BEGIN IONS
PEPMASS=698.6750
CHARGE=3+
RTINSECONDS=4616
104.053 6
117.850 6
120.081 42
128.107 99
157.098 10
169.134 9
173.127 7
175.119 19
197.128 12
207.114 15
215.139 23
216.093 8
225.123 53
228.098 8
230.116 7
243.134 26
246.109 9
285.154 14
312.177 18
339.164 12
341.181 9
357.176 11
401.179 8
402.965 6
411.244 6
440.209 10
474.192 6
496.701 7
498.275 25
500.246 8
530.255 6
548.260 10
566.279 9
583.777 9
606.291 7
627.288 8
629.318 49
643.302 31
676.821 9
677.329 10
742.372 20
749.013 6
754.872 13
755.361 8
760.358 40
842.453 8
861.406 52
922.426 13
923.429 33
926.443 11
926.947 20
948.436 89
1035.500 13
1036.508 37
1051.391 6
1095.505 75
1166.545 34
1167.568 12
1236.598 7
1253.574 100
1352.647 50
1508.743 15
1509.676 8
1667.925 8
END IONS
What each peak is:
- y1+ +R, 175.119
- y2+ +H, 312.177
- y3+ +V, 411.244
- y4+ +S, 498.275
- y5+ +M, 629.318
- y6+ +M, 760.358
- y7+ +T, 861.406
- y8+ +S, 948.436
- y9+ +F, 1095.505
- y9++, 548.260
- y10+ +A, 1166.545
- y10++, 583.777
- y11+ +S, 1253.574
- y11++, 627.288
- y12+ +V, 1352.647
- y12++, 676.821
- y14+ +GV, 1508.743
- y14++, 754.872
- y17++ +NTQ, 926.443
- b2+ +(+42.01)-LS, 243.134
- b3+ +N, 357.176
- b6+ +TQG, 643.302
- b7+ +V, 742.372
- b2-H2O+, 225.123
- b3-H2O+, 339.164
- b4-H2O+, 440.209
- a1+, 128.107
- a2+, 215.139
- int(GV), 157.098
- int(QGV), 285.154
- int(NTQG), 401.179
- immonium M, 104.053
- immonium F, 120.081
- y12++ iso1, 677.329
- y17++ iso1, 926.947
Interpretation: (+42.01)-LSNTQGVVSAFSTMMSVHR
Reliability: almost certain, 99%
Modified residues: acetylation on the N-terminus; Elemental formula: C88H144N26O29S2; Calculated mass: 2093.0034 Da; Bond coverage: 16 of 18; Species: Homo sapiens; Stretches of unproven order: L1-S2, T4-Q5

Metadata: The sample analysed here came from Homo sapiens. Proteolysis: trypsin. MS2 fragmentation method: HCD.